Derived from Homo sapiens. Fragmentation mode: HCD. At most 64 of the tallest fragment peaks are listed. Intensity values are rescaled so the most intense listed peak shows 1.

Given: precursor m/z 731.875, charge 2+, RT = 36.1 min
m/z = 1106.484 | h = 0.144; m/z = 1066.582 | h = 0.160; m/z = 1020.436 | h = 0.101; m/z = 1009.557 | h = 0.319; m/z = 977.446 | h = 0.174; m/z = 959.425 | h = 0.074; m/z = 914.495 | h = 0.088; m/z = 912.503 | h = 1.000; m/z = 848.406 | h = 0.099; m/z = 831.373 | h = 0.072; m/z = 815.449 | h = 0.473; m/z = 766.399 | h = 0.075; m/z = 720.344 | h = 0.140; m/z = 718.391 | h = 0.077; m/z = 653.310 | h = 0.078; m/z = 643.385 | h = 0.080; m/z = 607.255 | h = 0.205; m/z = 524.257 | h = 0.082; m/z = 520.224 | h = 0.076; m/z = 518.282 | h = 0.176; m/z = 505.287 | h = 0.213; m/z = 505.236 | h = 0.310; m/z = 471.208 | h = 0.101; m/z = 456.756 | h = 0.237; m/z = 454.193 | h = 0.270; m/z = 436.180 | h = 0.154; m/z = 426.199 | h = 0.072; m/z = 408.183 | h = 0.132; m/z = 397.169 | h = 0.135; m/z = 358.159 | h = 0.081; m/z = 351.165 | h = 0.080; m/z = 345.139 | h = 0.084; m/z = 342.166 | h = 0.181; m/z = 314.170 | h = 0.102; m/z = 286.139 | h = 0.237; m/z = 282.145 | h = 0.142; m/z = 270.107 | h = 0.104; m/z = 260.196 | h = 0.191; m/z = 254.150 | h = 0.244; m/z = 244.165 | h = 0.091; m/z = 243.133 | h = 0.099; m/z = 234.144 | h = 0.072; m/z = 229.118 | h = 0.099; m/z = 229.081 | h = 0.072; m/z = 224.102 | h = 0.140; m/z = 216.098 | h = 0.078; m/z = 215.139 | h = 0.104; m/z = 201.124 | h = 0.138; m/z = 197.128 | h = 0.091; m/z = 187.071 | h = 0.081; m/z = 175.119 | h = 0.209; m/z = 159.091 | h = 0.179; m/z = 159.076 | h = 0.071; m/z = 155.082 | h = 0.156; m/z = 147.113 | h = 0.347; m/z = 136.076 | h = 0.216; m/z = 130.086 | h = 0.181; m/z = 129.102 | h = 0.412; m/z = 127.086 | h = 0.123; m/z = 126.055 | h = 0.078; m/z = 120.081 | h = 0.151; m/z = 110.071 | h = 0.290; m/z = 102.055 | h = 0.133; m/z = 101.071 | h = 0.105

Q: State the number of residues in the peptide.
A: The peptide has 14 residues.

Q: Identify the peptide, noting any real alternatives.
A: [Gln->pyro-Glu]-QGLDGPPPTVEELK
Confidence: 99%
Also possible: nothing close

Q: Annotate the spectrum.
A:
- 101.071: imm Q
- 102.055: imm E
- 127.086: internal GP-28
- 129.102: y1-18
- 130.086: y1-17
- 147.113: y1
- 155.082: internal GP
- 201.124: internal TV
- 215.139: internal EL-28
- 229.118: internal LD
- 243.133: internal EL
- 254.150: a3
- 260.196: y2
- 270.107: internal DGP
- 282.145: b3
- 286.139: internal GLD
- 358.159: internal VEE
- 397.169: b4
- 426.199: a5
- 436.180: b5-18
- 454.193: b5
- 456.756: y8^2+
- 518.282: y4
- 653.310: internal PPTVEE
- 718.391: y6
- 815.449: y7
- 912.503: y8
- 1009.557: y9
- 1066.582: y10

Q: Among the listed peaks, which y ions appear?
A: y1, y2, y4, y6, y7, y8, y9 and y10.

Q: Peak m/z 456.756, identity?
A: The peak at m/z 456.756 comes from y8^2+, that is, the last 8 residues (PPTVEELK), charge 2+.